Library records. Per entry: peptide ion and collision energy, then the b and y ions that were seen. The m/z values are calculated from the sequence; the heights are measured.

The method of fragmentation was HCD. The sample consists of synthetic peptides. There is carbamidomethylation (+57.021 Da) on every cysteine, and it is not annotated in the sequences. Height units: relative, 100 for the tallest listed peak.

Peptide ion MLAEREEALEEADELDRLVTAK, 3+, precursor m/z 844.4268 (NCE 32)
147.113|75 (y1),
218.150|53 (y2),
245.132|24 (b2),
316.169|5 (b3),
319.198|68 (y3),
344.229|36 (y6^2+),
418.266|12 (y4),
430.203|4 (b7^2+),
458.285|7 (y8^2+),
465.721|13 (b8^2+),
522.263|15 (b9^2+),
522.806|37 (y9^2+),
531.350|5 (y5),
580.320|10 (y10^2+),
586.784|24 (b10^2+),
601.313|10 (b5),
615.838|25 (y11^2+),
651.306|13 (b11^2+),
680.359|13 (y12^2+),
686.824|5 (b12^2+),
687.451|16 (y6),
730.355|9 (b6),
744.338|6 (b13^2+),
744.881|13 (y13^2+),
801.423|10 (y14^2+),
802.478|19 (y7),
836.941|9 (y15^2+),
859.398|30 (b7),
901.463|7 (y16^2+),
915.562|22 (y8),
930.435|56 (b8),
965.984|5 (y17^2+),
1000.965|34 (b17^2+),
1043.519|74 (b9),
1044.034|23 (y18^2+),
1057.507|59 (b18^2+),
1107.041|100 (b19^2+),
1144.074|41 (y20^2+),
1157.565|67 (b20^2+),
1159.632|35 (y10),
1172.562|39 (b10),
1193.084|59 (b21^2+),
1200.616|9 (y21^2+),
1230.669|28 (y11),
1301.604|24 (b11),
1359.711|17 (y12),
1372.641|8 (b12),
1487.668|26 (b13),
1616.711|8 (b14),
1844.822|14 (b16)

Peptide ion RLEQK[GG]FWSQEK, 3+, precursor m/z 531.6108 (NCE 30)
147.113|10 (y1),
270.192|6 (b2),
276.155|9 (y2),
385.219|14 (b5^2+),
399.235|22 (b3),
404.214|6 (y3),
412.701|3 (y6^2+),
458.754|6 (b6^2+),
491.246|63 (y4),
527.294|35 (b4),
533.769|4 (y7^2+),
551.793|8 (b7^2+),
595.309|2 (b8^2+),
677.325|100 (y5),
723.860|2 (b10^2+),
769.432|16 (b5),
824.394|59 (y6),
916.500|12 (b6),
1066.532|4 (y7)

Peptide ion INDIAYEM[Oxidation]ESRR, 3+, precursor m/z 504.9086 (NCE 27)
228.134|10 (b2),
343.161|12 (b3),
347.669|1 (y5^2+),
493.722|11 (y7^2+),
529.240|53 (y8^2+),
585.782|23 (y9^2+),
643.296|71 (y10^2+),
700.317|100 (y11^2+)

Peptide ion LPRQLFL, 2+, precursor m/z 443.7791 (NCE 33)
132.102|34 (y1),
211.144|2 (b2),
248.156|19 (b4^2+),
279.170|24 (y2),
304.698|6 (b5^2+),
367.245|10 (b3),
378.232|2 (b6^2+),
387.237|4 (y6^2+),
495.304|70 (b4),
608.388|100 (b5),
676.414|14 (y5),
755.456|39 (b6),
773.467|69 (y6)

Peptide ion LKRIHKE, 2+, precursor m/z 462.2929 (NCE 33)
148.060|10 (y1),
242.186|3 (b2),
276.155|29 (y2),
324.719|20 (b5^2+),
388.766|100 (b6^2+),
398.287|19 (b3),
405.751|5 (y6^2+),
413.214|6 (y3),
511.371|6 (b4),
526.298|2 (y4),
648.430|53 (b5),
682.399|11 (y5),
776.525|3 (b6),
810.494|9 (y6)

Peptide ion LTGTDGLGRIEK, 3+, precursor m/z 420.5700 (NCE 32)
147.113|37 (y1),
215.139|27 (b2),
276.155|10 (y2),
301.685|1 (y5^2+),
358.227|5 (y6^2+),
386.737|50 (y7^2+),
389.239|5 (y3),
436.235|1 (b9^2+),
444.251|31 (y8^2+),
494.775|29 (y9^2+),
523.285|57 (y10^2+),
545.257|1 (b6),
545.341|5 (y4),
557.299|2 (b11^2+),
573.809|45 (y11^2+),
602.362|95 (y5),
658.341|2 (b7),
715.446|25 (y6),
772.468|100 (y7),
871.463|9 (b9),
887.495|67 (y8),
988.542|12 (y9),
1045.564|7 (y10)

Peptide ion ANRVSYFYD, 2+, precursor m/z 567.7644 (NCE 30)
134.045|10 (y1),
297.108|47 (y2),
342.188|5 (b3),
419.714|3 (b7^2+),
441.257|4 (b4),
444.177|2 (y3),
528.289|7 (b5),
691.352|34 (b6),
838.421|100 (b7),
1001.484|7 (b8)

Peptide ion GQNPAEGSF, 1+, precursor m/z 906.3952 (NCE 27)
186.087|7 (b2),
253.118|1 (y2),
300.130|11 (b3),
397.183|5 (b4),
439.182|5 (y4),
468.220|8 (b5),
510.219|2 (y5),
597.263|27 (b6),
607.272|100 (y6),
654.284|11 (b7),
721.315|15 (y7),
741.316|14 (b8)

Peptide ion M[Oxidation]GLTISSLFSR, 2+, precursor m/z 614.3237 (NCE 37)
175.119|23 (y1),
205.064|40 (b2),
262.151|6 (y2),
318.148|42 (b3),
409.219|8 (y3),
419.196|10 (b4),
522.303|8 (y4),
609.336|15 (y5),
696.367|81 (y6),
809.452|51 (y7),
910.499|100 (y8),
1023.583|11 (y9),
1080.605|14 (y10)

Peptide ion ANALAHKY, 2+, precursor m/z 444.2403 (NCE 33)
182.081|10 (y1),
186.087|100 (b2),
257.124|39 (b3),
259.640|2 (y4^2+),
310.176|54 (y2),
316.182|4 (y5^2+),
351.700|7 (y6^2+),
370.208|4 (b4),
408.722|9 (y7^2+),
447.235|43 (y3),
518.272|49 (y4),
578.305|2 (b6),
631.356|28 (y5),
702.393|36 (y6),
706.399|2 (b7),
816.436|7 (y7)

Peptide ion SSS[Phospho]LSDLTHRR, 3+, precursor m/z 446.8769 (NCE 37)
175.071|16 (b2),
175.119|49 (y1),
234.643|6 (y3^2+),
285.167|8 (y4^2+),
331.220|2 (y2),
341.709|100 (y5^2+),
399.222|18 (y6^2+),
442.738|98 (y7^2+),
468.279|3 (y3),
499.281|28 (y8^2+)

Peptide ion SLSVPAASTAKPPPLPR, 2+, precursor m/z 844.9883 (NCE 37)
175.119|7 (y1),
201.123|38 (b2),
272.172|5 (y2),
288.155|37 (b3),
387.224|1 (b4),
482.309|5 (y4),
532.317|2 (y10^2+),
567.835|4 (y11^2+),
579.361|12 (y5),
603.354|1 (y12^2+),
626.351|1 (b7),
651.880|23 (y13^2+),
676.414|100 (y6),
804.509|15 (y7),
875.546|13 (y8),
976.594|11 (y9),
1063.626|19 (y10),
1110.615|2 (b12),
1134.663|9 (y11),
1205.700|10 (y12),
1302.753|93 (y13),
1401.821|2 (y14),
1488.853|3 (y15)

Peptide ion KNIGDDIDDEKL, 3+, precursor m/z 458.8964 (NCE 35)
132.102|14 (y1),
243.145|9 (b2),
260.197|29 (y2),
310.150|1 (y5^2+),
356.229|15 (b3),
389.239|18 (y3),
413.251|5 (b4),
504.266|17 (y4),
528.278|16 (b5),
619.293|49 (y5),
643.305|100 (b6),
732.377|1 (y6),
756.389|3 (b7)

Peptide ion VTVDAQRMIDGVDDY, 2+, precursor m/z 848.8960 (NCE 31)
182.081|100 (y1),
201.123|76 (b2),
297.108|52 (y2),
385.711|7 (b7^2+),
412.135|25 (y3),
415.219|13 (b4),
593.798|12 (b11^2+),
683.252|11 (y6),
770.416|29 (b7),
796.336|6 (y7),
901.456|34 (b8),
1014.540|67 (b9),
1083.478|16 (y9),
1129.567|81 (b10),
1186.589|57 (b11),
1211.536|14 (y10),
1282.573|24 (y11),
1285.657|54 (b12),
1397.600|36 (y12),
1400.684|29 (b13),
1496.669|19 (y13),
1515.711|13 (b14)